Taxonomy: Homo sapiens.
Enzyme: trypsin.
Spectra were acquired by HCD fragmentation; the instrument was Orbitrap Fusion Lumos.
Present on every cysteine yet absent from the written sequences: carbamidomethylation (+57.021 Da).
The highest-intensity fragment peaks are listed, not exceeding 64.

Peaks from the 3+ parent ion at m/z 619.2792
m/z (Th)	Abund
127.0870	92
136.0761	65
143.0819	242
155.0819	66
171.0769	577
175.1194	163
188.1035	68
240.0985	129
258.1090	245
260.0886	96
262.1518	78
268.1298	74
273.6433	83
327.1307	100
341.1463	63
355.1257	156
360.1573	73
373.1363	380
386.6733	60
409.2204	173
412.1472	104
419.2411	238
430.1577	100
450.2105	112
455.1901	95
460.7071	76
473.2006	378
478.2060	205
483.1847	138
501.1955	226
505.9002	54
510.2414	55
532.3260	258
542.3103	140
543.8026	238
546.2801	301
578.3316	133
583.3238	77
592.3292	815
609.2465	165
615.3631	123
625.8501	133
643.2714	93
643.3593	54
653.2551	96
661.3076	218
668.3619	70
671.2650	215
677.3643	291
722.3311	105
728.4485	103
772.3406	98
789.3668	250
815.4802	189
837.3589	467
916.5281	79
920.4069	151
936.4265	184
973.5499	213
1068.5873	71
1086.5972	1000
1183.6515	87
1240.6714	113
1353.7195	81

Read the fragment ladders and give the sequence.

The precursor's neutral mass is 1854.816 Da, given m/z 619.2792 and charge 3+.

y ions, from the C-terminus, starting at water plus a proton (19.018):
y1 175.1194: +156.1016 = R
y2 262.1518: +87.0324 = S
y3 409.2204: +147.0686 = F
y4 546.2801: +137.0597 = H
y5 661.3076: +115.0275 = D
y6 789.3668: +128.0592 = Q
y7 920.4069: +131.0401 = M
Difference between MH+ and the last y ion: 935.42 = a stretch that the mass alone does not identify

Start at 1.007 (a proton) and follow the b series from the N-terminus:
b? 240.0985: +239.0912 = a stretch that the mass alone does not identify
b? 341.1463: +101.0478 = T
b? 478.2060: +137.0597 = H
b? 609.2465: +131.0405 = M
b? 722.3311: +113.0846 = L/I
b? 837.3589: +115.0278 = D
b? 936.4265: +99.0676 = V

Reading, N- to C-terminus: <239.0912>THMLDVMQDHFSR (unresolved stretches are given as masses). I and L are not distinguished.

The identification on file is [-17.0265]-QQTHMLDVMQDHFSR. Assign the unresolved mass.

239.0912 Da is [-17.0265]-QQ, whose residues add up to 239.091.
Total: 1854.814 Da calculated, 1854.816 Da from the precursor.

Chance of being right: 0.99
What each peak is:
  175.12 y1
  240.10 b2
  262.15 y2
  273.64 y4++
  341.15 b3
  360.16 int MLD
  386.67 y6-NH3++
  409.22 y3
  450.21 a4
  460.71 y7++
  478.21 b4
  505.90 y12+++
  510.24 y8++
  546.28 y4
  609.25 b5
  661.31 y5
  722.33 b6
  772.34 y6-NH3
  789.37 y6
  837.36 b7
  920.41 y7
  936.43 b8